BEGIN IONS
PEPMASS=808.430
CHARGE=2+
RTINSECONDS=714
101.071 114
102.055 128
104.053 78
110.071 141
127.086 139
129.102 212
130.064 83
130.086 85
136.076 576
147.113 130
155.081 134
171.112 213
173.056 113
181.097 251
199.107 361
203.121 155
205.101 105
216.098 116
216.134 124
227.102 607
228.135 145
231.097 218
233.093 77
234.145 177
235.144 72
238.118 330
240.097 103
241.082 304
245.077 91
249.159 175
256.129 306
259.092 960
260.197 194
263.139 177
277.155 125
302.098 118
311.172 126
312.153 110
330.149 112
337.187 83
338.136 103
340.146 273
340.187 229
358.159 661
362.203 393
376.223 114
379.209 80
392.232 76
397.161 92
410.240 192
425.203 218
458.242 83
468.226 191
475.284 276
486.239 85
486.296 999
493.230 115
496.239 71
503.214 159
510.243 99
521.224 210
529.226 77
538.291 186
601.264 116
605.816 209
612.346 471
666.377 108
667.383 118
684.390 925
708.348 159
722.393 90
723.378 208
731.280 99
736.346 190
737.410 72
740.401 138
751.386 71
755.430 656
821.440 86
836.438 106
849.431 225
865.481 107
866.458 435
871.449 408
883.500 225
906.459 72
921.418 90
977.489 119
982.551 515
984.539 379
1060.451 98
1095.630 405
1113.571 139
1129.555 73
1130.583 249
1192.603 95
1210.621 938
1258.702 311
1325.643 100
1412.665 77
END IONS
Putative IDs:
1. EEVYIVQAPTPEIK, probability 99%
Modifications: none
Chemical formula: C74H118N16O24
Calculated mass: 1614.8505 Da
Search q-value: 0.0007
Assignments:
y1	147.113
y2	260.197
y4	486.296
y6	684.390
y7	755.430
y9	982.551
y10	1095.630
y11	1258.702
b2	259.092
b3	358.159
b4	521.224
b10	1130.583
y1-H2O	129.102
y1-NH3	130.086
y6-H2O	666.377
y7-H2O	737.410
y8-H2O	865.481
y8-NH3	866.458
b2-H2O	241.082
b3-H2O	340.146
b4-H2O	503.214
a1	102.055
a2	231.097
a4	493.230
int PT-CO	171.112
int PT-H2O	181.097
int PT	199.107
int PE	227.102
int VQ	228.135
int VY-CO	235.144
int YI-CO	249.159
int VY	263.139
int YI	277.155
int PEI	340.187
int VYI	376.223
int PTPE	425.203
Q immonium	101.071
Y immonium	136.076

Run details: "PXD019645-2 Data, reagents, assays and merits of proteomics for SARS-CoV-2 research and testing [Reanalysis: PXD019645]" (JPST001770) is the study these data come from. The protease used was trypsin. Data acquired on Orbitrap Fusion Lumos.